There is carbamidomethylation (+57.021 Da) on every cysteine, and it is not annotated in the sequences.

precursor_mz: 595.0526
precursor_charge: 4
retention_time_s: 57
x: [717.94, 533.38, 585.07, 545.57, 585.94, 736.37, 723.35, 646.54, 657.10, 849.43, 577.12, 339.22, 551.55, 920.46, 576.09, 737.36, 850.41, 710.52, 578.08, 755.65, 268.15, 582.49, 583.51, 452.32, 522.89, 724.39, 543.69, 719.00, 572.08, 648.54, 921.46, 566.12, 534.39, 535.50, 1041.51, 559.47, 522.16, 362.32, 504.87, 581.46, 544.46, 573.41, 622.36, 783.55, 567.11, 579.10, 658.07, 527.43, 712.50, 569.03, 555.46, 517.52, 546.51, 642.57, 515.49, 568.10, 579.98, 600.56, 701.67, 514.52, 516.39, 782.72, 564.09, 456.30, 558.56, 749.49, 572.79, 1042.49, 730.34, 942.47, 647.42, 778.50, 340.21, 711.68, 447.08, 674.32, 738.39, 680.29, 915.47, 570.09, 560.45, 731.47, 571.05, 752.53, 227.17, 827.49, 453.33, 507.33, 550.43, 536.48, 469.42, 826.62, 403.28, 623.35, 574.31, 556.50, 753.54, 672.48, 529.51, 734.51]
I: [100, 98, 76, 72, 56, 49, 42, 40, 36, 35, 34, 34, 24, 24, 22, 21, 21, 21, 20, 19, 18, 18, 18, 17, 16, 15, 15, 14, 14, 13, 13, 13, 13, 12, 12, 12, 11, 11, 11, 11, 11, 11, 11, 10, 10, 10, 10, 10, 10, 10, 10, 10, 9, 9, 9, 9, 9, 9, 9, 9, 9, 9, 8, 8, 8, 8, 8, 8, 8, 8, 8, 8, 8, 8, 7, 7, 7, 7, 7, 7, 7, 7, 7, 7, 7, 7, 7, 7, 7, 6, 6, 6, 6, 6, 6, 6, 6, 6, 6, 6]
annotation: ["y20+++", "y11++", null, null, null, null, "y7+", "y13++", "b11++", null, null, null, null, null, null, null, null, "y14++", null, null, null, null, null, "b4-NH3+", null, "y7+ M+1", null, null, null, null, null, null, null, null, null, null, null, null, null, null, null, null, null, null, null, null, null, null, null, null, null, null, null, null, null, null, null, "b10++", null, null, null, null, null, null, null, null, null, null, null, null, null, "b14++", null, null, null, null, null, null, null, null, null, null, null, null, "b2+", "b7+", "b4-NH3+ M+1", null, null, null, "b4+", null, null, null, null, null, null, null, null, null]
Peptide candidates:
* ILNKPM(+15.99)NMQLLGDAVPHAGGER (50%)
* ILNKPMNM(+15.99)QLLGDAVPHAGGER (45%)
The peaks do not settle the modification site.
Neutral mass: 2376.181 Da

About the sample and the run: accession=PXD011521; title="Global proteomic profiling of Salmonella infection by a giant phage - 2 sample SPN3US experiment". Proteolysis: trypsin. Instrument | LTQ Orbitrap Velos. MS2 resolution: low (0.5 m/z tolerance).